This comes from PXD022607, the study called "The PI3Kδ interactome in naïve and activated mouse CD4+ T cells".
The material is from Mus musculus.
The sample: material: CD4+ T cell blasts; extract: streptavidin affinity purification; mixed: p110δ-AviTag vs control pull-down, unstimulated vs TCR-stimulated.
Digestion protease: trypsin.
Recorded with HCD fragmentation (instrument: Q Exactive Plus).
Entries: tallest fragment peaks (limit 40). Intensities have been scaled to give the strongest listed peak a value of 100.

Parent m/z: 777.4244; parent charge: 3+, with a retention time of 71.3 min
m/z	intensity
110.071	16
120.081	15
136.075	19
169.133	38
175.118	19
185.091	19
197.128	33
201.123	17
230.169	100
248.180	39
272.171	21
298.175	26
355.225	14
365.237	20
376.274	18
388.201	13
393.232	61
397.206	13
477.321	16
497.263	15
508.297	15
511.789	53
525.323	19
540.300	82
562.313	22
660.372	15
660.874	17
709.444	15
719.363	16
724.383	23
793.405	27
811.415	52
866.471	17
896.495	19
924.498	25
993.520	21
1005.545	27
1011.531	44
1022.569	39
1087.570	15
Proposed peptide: [TMT6plex]-YFPSSLSPVTPSEALPRPR (99%)
Calculated monoisotopic mass: 2329.2633 Da; Share of listed intensity explained: 82%; Backbone bonds with an ion: 12 of 18; From protein: CXXC-type zinc finger protein 1 (Cxxc1, Q9CWW7); Stretches of unproven order: P3-S4, P8-V9, P11-E13, A14-L15, P16-R17
Peak identities: {"cleaved tag": 230.169, "b2": 540.300, "b1": 393.232, "y9^2": 511.789, "b5": 811.415, "b7": 1011.531, "y9": 1022.569, "int PV-CO": 169.133, "int PV": 197.128, "y9-NH3": 1005.545, "b5-H2O": 793.405, "int LSP": 298.175, "b6": 924.498, "b4": 724.383, "y10^2": 562.313, "b7-H2O": 993.520, "y2": 272.171, "a1": 365.237, "y1": 175.118, "Y immonium": 136.075, "int PS": 185.091, "y4": 525.323, "y12^2+i": 660.874, "int SL": 201.123, "y6": 709.444, "F immonium": 120.081, "y12^2": 660.372, "y4-NH3": 508.297, "y6^2": 355.225}